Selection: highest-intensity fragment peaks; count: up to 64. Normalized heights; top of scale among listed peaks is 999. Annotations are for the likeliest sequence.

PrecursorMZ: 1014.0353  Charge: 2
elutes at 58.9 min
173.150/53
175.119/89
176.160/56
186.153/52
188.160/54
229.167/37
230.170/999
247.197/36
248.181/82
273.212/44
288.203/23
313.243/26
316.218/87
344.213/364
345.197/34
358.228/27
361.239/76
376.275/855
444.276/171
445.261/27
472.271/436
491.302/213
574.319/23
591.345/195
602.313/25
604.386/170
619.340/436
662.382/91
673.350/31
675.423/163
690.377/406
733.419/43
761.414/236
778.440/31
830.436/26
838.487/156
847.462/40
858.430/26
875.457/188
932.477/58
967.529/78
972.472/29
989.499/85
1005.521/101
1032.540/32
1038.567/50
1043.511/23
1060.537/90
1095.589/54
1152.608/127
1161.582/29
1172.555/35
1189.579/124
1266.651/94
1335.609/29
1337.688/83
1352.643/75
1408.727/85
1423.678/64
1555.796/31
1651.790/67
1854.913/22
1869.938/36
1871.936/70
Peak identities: y1 = 376.28 | y2 = 491.30 | y3 = 604.39 | y4 = 675.42 | y5 = 838.49 | y6 = 967.53 | y7 = 1038.57 | y8 = 1095.59 | y9 = 1152.61 | y10 = 1266.65 | y11 = 1337.69 | y12 = 1408.73 | y13 = 1555.80 | b1 = 344.21 | b2 = 472.27 | b3 = 619.34 | b4 = 690.38 | b5 = 761.41 | b6 = 875.46 | b7 = 932.48 | b8 = 989.50 | b9 = 1060.54 | b10 = 1189.58 | b11 = 1352.64 | b12 = 1423.68 | b14 = 1651.79 | b3-NH3 = 602.31 | b4-NH3 = 673.35 | b6-NH3 = 858.43 | b8-NH3 = 972.47 | b9-NH3 = 1043.51 | b10-NH3 = 1172.56 | b11-NH3 = 1335.61 | a1 = 316.22 | a2 = 444.28 | a3 = 591.35 | a4 = 662.38 | a5 = 733.42 | a6 = 847.46 | a9 = 1032.54 | a10 = 1161.58 | prec-NH3++ = 1005.52 | whole tag = 230.17
Candidates, best first:
1. [TMT6plex]-NQFAANGGAEYALDK[TMT6plex], very strong
PTMs: a TMT 6/10/11-plex tag on the N-terminus and a TMT 6/10/11-plex tag on K15 | Theoretical neutral mass: 2026.0525 Da | Bonds covered: 14 of 14 | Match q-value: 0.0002

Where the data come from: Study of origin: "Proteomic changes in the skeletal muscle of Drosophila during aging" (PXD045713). Species of origin: Drosophila melanogaster. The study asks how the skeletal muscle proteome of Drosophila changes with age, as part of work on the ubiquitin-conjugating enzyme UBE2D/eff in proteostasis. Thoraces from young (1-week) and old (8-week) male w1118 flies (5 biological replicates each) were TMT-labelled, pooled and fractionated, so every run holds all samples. Conditions of this sample: run type: fraction series; strain: w1118; material: thorax (skeletal muscle), male; mixed conditions: age 1 week and 8 weeks; fraction: 14. Enzymatic digestion was performed using trypsin. Spectra were recorded on Orbitrap Fusion using HCD fragmentation.